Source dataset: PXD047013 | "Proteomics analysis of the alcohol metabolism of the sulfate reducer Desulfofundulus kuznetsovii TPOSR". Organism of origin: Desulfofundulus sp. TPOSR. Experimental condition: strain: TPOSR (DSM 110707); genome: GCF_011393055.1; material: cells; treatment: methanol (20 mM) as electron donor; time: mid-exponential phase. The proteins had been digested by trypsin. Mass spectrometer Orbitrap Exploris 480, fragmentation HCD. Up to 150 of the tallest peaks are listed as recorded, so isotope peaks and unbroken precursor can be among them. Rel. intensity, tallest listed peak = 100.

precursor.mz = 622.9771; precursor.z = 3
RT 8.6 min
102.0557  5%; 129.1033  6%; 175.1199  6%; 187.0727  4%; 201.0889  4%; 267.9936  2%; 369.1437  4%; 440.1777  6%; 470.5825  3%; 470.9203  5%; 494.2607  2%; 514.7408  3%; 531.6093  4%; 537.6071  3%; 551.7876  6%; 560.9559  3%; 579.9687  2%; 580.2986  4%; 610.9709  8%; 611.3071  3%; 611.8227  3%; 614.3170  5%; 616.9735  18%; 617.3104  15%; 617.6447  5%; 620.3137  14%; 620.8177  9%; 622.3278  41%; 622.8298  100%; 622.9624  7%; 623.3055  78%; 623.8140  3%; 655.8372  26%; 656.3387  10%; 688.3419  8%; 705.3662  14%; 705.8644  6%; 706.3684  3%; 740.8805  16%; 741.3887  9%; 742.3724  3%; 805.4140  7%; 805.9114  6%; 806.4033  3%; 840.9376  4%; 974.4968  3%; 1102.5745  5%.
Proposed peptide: EGAEAVAHGATGKGNDQVR [99%]
Elemental formula: C75H123N27O29 | Theoretical neutral mass: 1865.8980 Da | Mass error: +6.1 ppm | Bond coverage: 10 of 18 | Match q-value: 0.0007 | Source protein: Argininosuccinate synthase (argG, A0A1M6J1U4) | Precursor neutral mass: 1865.909 Da
Ions assigned:
102.0557,a1+
175.1199,y1+
187.0727,b2+
201.0889,AE internal
369.1437,b4-H2O+
440.1777,b5-H2O+
551.7876,y11++
560.9559,y17+++
616.9735,p-H2O+++
617.3104,p-H2O+++ isotope
617.6447,p-H2O+++ 2nd isotope
620.3137,y12++
620.8177,y12++ isotope
655.8372,y13++
656.3387,y13++ isotope
688.3419,y6+
705.3662,y14++
705.8644,y14++ isotope
706.3684,y14++ 2nd isotope
740.8805,y15++
741.3887,y15++ isotope
805.4140,y16++
805.9114,y16++ isotope
840.9376,y17++
974.4968,y9+
1102.5745,y11+